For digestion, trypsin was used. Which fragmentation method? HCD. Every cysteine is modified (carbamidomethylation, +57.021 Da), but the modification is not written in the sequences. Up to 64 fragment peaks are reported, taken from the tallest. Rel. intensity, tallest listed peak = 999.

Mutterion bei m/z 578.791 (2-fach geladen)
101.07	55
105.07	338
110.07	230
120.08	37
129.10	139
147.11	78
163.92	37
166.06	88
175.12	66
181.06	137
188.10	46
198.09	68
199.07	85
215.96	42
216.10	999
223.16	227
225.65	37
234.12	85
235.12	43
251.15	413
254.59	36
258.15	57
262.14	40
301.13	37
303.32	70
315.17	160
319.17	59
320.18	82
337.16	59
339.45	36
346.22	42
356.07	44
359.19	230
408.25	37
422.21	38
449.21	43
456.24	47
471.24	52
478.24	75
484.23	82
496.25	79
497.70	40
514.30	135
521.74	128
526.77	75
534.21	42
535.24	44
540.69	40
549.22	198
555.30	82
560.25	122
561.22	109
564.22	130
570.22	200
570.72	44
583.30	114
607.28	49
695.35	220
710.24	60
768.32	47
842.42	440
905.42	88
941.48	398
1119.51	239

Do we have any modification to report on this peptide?
No modification to report.

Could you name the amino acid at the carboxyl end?
K = lysine.

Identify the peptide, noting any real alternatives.
SQVFAQHPDK, very high, 99%

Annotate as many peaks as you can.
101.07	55 [Imm-Q]
105.07	338 [?]
110.07	230 [Imm-H]
120.08	37 [Imm-F]
129.10	139 [y1-18]
147.11	78 [y1]
163.92	37 [?]
166.06	88 [?]
175.12	66 [?]
181.06	137 [?]
188.10	46 [a2]
198.09	68 [b2-18]
199.07	85 [b2-17]
215.96	42 [?]
216.10	999 [b2]
223.16	227 [?]
225.65	37 [?]
234.12	85 [?]
235.12	43 [internal HP]
251.15	413 [?]
254.59	36 [?]
258.15	57 [?]
262.14	40 [y2]
301.13	37 [?]
303.32	70 [?]
315.17	160 [b3]
319.17	59 [?]
320.18	82 [?]
337.16	59 [internal AQH]
339.45	36 [?]
346.22	42 [?]
356.07	44 [?]
359.19	230 [y3]
408.25	37 [?]
422.21	38 [?]
449.21	43 [?]
456.24	47 [?]
471.24	52 [y8^2]
478.24	75 [y4-18]
484.23	82 [internal FAQH]
496.25	79 [y4]
497.70	40 [?]
514.30	135 [?]
521.74	128 [?]
526.77	75 [y9-17^2]
534.21	42 [?]
535.24	44 [?]
540.69	40 [?]
549.22	198 [?]
555.30	82 [?]
560.25	122 [?]
561.22	109 [?]
564.22	130 [?]
570.22	200 [?]
570.72	44 [?]
583.30	114 [?]
607.28	49 [y5-17]
695.35	220 [y6]
710.24	60 [?]
768.32	47 [?]
842.42	440 [y7]
905.42	88 [?]
941.48	398 [y8]
1119.51	239 [?]

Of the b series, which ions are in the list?
b2 and b3.